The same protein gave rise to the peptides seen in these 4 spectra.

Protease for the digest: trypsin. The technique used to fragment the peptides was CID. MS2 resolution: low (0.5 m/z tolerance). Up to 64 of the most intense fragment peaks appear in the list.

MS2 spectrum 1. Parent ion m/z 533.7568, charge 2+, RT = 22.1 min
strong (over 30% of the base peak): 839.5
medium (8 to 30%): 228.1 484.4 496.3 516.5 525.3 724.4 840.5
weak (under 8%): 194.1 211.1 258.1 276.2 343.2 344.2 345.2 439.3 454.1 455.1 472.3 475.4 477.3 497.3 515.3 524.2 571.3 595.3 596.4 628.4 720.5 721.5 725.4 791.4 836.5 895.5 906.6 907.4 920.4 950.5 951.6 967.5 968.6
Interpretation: VQDEVGYEK (confidence 0.99)
Annotated peaks: 839.5 y7, 840.5 y7 13C, 484.4 y8 2+, 228.1 b2, 496.3 y4, 724.4 y6, 475.4 y8-H2O 2+, 595.3 y5, 211.1 b2-NH3, 950.5 y8-NH3, 472.3 b4, 343.2 b3, 571.3 b5, 967.5 y8, 497.3 y4 13C, 725.4 y6 13C, 791.4 b7, 454.1 b4-H2O, 920.4 b8, 951.6 y8-NH3 13C, 596.4 y5 13C, 439.3 y3, 968.6 y8 13C, 276.2 y2

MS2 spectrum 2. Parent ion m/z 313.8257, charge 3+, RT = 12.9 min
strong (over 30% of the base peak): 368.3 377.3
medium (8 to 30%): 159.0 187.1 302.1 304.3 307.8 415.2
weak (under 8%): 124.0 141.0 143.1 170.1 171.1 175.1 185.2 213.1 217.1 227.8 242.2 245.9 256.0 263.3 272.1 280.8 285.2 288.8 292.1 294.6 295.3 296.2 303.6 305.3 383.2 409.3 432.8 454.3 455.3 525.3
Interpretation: GEEVAAAHR (confidence 0.99)
Annotated peaks: 377.3 y7 2+, 368.3 y7-H2O 2+, 187.1 b2, 307.8 parent-H2O 3+, 159.0 a2 or b3 2+, 304.3 y6-NH3 2+, 415.2 b4, 263.3 y5 2+, 454.3 y4, 525.3 y5, 227.8 y4 2+, 455.3 y4 13C

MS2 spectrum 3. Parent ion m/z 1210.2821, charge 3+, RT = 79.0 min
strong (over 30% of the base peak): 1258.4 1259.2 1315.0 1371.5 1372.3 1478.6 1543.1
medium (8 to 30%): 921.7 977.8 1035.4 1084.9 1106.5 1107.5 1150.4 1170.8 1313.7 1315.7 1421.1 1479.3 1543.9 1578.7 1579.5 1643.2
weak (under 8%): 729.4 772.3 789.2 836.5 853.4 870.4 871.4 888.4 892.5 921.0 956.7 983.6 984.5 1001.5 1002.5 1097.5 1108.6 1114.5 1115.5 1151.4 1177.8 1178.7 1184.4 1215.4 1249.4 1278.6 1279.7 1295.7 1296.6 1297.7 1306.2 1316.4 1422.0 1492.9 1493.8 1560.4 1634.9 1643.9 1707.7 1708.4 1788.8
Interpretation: TNEEAEDVIISEMVDIGLTGAQIEDKVPLTAAEK (confidence 0.99)
Annotated peaks: 1315.0 y25 2+, 1371.5 y26 2+, 1258.4 y24 2+, 1478.6 y28 2+, 1543.1 y29 2+, 1578.7 y30 2+, 1170.8 y33-H2O 3+, 1150.4 y22 2+, 1421.1 y27 2+, 977.8 y19 2+, 1084.9 y21 2+, 1643.2 y31 2+, 1035.4 y20 2+, 1313.7 y12, 921.0 y18 2+, 1279.7 b24 2+, 984.5 b9-NH3, 956.7 y9, 1001.5 b9, 1114.5 b10, 729.4 y7, 870.4 b8-H2O, 1295.7 y12-H2O, 1115.5 b10 13C, 1296.6 y12-H2O 13C, 1097.5 b10-NH3, 888.4 b8, 1002.5 b9 13C, 789.2 b7, 772.3 b7-NH3, 1788.8 b16, 892.5 y17 2+

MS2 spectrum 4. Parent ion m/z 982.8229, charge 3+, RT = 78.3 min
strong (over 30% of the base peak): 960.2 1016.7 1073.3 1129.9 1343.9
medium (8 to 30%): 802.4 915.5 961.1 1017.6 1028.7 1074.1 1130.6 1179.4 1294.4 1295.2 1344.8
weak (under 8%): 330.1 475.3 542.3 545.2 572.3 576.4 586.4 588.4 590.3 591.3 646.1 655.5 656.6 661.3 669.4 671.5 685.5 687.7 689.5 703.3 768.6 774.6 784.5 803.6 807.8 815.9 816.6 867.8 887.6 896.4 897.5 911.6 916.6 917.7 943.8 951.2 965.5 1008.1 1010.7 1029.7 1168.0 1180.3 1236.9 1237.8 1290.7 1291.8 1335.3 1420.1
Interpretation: FIVDDVLIIPSWEEPSEEDLEKTDK (confidence 0.99)
Annotated peaks: 960.2 y16 2+, 1016.7 y17 2+, 1129.9 y19 2+, 1073.3 y18 2+, 1343.9 y23 2+, 1294.4 y22 2+, 915.5 b8, 1179.4 y20 2+, 802.4 b7, 1028.7 b9, 1236.9 y21 2+, 689.5 b6, 916.6 b8 13C, 1029.7 b9 13C, 784.5 b7-H2O, 896.4 y23 3+, 475.3 b4, 590.3 b5, 911.6 y15 2+, 951.2 y16-H2O 2+, 1290.7 y11, 572.3 b5-H2O, 1291.8 y11 13C, 887.6 a8, 646.1 y11 2+, 803.6 b7 13C

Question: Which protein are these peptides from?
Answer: Ribosomal protein L11 methyltransferase (prmA, A0A1M5Z904, Butyrivibrio fibrisolvens).

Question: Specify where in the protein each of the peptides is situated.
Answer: TNEEAEDVIISEMVDIGLTGAQIEDKVPLTAAEK (10-43), FIVDDVLIIPSWEEPSEEDLEKTDK (157-181), VQDEVGYEK (278-286), GEEVAAAHR (326-334).

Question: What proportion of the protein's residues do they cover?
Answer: 22% (77 of 357 residues).